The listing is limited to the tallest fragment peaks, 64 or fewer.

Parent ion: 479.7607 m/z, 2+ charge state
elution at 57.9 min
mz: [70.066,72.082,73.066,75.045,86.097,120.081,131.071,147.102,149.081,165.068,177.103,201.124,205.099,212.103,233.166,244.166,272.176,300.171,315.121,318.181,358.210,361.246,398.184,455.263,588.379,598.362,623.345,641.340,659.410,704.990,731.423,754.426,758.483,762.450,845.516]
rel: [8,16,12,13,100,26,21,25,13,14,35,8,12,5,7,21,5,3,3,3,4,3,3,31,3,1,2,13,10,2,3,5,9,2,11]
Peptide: GFLWPNPK
Posterior probability: 0.99
Not ruled out: none
Calculated monoisotopic mass: 957.5072 Da
Intensity explained: 60%
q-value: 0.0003
Observed mass: 957.507 Da
Peak assignments: 244.166 = y2; 358.210 = y3; 455.263 = y4; 641.340 = y5; 754.426 = y6; 205.099 = b2; 318.181 = b3; 300.171 = b3-H2O; 177.103 = a2; 212.103 = internal PN; 398.184 = internal WPN; 70.066 = imm P; 86.097 = imm L/I; 120.081 = imm F

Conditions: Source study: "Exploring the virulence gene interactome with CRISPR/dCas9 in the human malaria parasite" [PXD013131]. The sample is from Plasmodium falciparum 3D7. The sample: strain: 3D7. Digestion was done with trypsin. Acquisition details: instrument Q Exactive HF-X, fragmentation HCD.